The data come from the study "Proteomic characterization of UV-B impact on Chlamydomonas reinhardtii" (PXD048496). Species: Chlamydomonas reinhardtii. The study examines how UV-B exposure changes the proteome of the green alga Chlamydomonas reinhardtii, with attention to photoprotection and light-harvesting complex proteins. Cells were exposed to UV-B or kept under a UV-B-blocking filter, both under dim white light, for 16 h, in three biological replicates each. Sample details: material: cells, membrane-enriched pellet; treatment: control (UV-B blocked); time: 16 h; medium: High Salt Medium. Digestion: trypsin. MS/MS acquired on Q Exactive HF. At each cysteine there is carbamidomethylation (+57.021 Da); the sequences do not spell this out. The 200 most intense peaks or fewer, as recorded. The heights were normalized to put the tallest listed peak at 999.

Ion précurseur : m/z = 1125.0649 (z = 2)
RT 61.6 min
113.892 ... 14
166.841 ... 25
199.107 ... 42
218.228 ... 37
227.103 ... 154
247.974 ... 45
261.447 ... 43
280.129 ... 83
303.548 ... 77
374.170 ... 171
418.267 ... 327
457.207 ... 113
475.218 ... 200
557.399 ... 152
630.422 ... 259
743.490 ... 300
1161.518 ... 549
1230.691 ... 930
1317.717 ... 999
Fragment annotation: 418.27 y4, 630.42 y6, 743.49 y7, 1230.69 y11, 1317.72 y12, 280.13 b3-H2O, 199.11 int PE-CO, 227.10 int PE, 374.17 int PEF, 475.22 int PEFT
Likeliest peptide: EAPEFTEQSTEQEILVTGIK - fairly high
PTMs: none | Elemental formula: C98H157N23O37 | Mass error: +1.9 ppm | Explained intensity: 77% | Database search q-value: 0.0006 | Protein: ATP synthase subunit beta, mitochondrial (ATP2, P38482) | Protein positions: 146-165 | Taxon: Chlamydomonas reinhardtii | Precursor neutral mass: 2248.115 Da